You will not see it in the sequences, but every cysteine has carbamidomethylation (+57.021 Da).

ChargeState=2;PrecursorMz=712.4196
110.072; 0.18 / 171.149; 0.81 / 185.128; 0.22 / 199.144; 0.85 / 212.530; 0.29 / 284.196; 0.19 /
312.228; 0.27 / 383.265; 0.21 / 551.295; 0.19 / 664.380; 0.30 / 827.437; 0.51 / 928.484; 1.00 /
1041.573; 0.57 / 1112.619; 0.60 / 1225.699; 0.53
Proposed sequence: VVIALTYIYGVGR
Conf.: 0.99
Modified residues: none; Theoretical neutral mass: 1422.8235 Da; Intensity explained: 93%; Bonds covered: 7 of 12; Measured neutral mass: 1422.825 Da
Interpreted peaks: 928.484 -> y8, 199.144 -> b2, 171.149 -> a2, 1112.619 -> y10, 1041.573 -> y9, 1225.699 -> y11, 827.437 -> y7, 664.380 -> y6, 312.228 -> b3, 185.128 -> IA internal, 383.265 -> b4, 551.295 -> y5, 284.196 -> VIA internal

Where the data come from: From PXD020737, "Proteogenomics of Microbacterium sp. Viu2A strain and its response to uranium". Species of origin: Microbacterium sp. Sample details: strain: Viu2A. The protein sample was treated with trypsin for digestion. MS used: Q Exactive HF.